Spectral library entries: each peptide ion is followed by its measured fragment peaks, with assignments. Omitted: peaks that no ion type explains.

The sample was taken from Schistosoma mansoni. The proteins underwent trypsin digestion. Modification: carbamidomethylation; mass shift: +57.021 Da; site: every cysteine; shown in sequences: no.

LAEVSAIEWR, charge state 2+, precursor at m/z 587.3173
84.044 6 imm E-H2O
86.097 100 imm L/I
102.056 9 imm E
157.134 35 a2
159.092 4 imm W
173.092 4 internal AE-CO
175.119 14 y1
185.129 49 b2
201.087 9 internal AE
201.123 11 internal EV-CO
229.118 4 internal EV
243.134 2 internal IE
258.145 2 internal VSA
272.160 2 internal SAI
286.177 2 a3
314.171 24 b3
344.171 6 y2-NH3
361.198 33 y2
401.204 3 internal SAIE
490.240 12 y3
603.325 17 y4
674.362 26 y5
761.394 94 y6
860.464 48 y7
971.493 8 y8-H2O
989.506 45 y8
1060.541 21 y9
How sure: almost certain

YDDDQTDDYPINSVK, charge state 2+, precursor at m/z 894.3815
129.102 10 y1-H2O
130.087 8 y1-NH3
136.076 68 imm Y
147.113 12 y1
183.149 5 internal PI-CO
202.083 2 internal NS
211.144 5 internal PI
231.061 14 internal DD
244.093 7 internal DQ
246.182 4 y2
251.102 13 a2
279.098 21 b2
325.187 15 internal PIN
333.214 13 y3
346.089 8 internal DDD
359.120 5 internal DDQ
394.125 19 b3
412.219 10 internal PINS
429.247 2 y4-H2O
430.231 5 y4-NH3
447.256 27 y4
474.148 5 internal DDDQ
491.141 2 b4-H2O
509.153 16 b4
511.289 5 internal PINSV
560.341 2 y5
639.386 3 y6-H2O
640.367 8 y6-NH3
657.393 100 y6
802.446 3 y7-H2O
803.436 2 y7-NH3
820.456 45 y7
935.483 24 y8
968.309 3 b8
1050.513 31 y9
1113.358 3 b9-H2O
1134.530 4 y10-NH3
1151.554 47 y10
1262.584 11 y11-NH3
1279.609 3 y11
1394.643 3 y12
How sure: almost certain

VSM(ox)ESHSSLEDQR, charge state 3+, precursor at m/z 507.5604
110.071 16 imm H
159.113 15 a2
175.119 14 y1
187.108 8 b2
197.103 2 internal SH-CO
207.088 2 internal SH-H2O
225.098 10 internal SH
235.075 7 internal SM(ox)
285.167 3 y2-H2O
286.151 9 y2-NH3
303.178 100 y2
364.117 4 internal SM(ox)E
418.205 3 y3
547.249 14 y4
660.333 9 y5
747.364 30 y6
834.396 58 y7
971.455 18 y8
1058.486 12 y9
1187.529 4 y10
How sure: almost certain

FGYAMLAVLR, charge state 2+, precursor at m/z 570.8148
86.097 100 imm L/I
120.081 59 imm F
136.076 58 imm Y
171.112 4 internal AV
175.119 17 y1
177.101 4 a2
205.097 5 b2
207.112 14 internal YA-CO
235.106 8 internal YA
271.176 4 y2-NH3
288.203 5 y2
316.169 5 internal AML
368.158 4 b3
421.185 15 b4-H2O
458.306 9 y4
702.433 17 y6
773.467 16 y7
936.526 4 y8
993.551 8 y9
How sure: almost certain